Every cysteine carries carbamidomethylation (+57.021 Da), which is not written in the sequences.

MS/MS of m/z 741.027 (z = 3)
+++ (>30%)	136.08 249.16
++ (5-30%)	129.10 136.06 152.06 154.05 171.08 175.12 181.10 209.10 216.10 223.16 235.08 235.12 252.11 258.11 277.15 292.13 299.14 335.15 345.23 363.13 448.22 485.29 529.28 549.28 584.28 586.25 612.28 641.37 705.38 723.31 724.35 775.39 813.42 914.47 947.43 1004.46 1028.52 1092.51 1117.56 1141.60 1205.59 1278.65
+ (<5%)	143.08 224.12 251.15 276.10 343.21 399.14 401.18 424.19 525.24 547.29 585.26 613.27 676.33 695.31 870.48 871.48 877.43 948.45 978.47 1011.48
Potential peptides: {"IYQSTTNAHINTGDGVGM(+15.99)AVR": 0.90}
Share of listed intensity explained: 52%
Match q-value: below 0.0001
Protein: Succinate dehydrogenase flavoprotein subunit (sdhA, B4ESQ7)
Residues: 208-228
Taxon: Proteus mirabilis
Order not shown by the fragments: I1-Y2, Q3-H9, G13-D14, G15-V16, G17-M18, A19-V20
Fragment matches:
immonium Y	136.08
a2+	249.16
y7-CH4SO+	641.37
y11-CH4SO+	1028.52
y1+	175.12
b2+	277.15
y12-CH4SO+	1141.60
y5-CH4SO+	485.29
y7+	705.38
y11+	1092.51
y5+	549.28
y9-CH4SO+	813.42
y13-CH4SO+	1278.65
y12+	1205.59
y10-CH4SO+	914.47
y3+	345.23
internal TNAH	424.19
y9+	877.43
y10+	978.47
b6-H2O+	676.33
internal GM(+15.99)A	276.10

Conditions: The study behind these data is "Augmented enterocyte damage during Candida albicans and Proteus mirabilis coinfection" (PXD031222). The study's record names Candida albicans and Proteus mirabilis HI4320. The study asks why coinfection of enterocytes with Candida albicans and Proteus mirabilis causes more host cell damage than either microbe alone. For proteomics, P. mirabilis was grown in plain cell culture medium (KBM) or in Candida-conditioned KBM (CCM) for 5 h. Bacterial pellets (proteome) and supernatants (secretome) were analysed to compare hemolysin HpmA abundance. Sample details: strain: HI4320; medium: KBM cell culture medium; treatment: none (unconditioned medium); time: 5 h. enzyme=trypsin. Mass spectrometer: Q Exactive HF.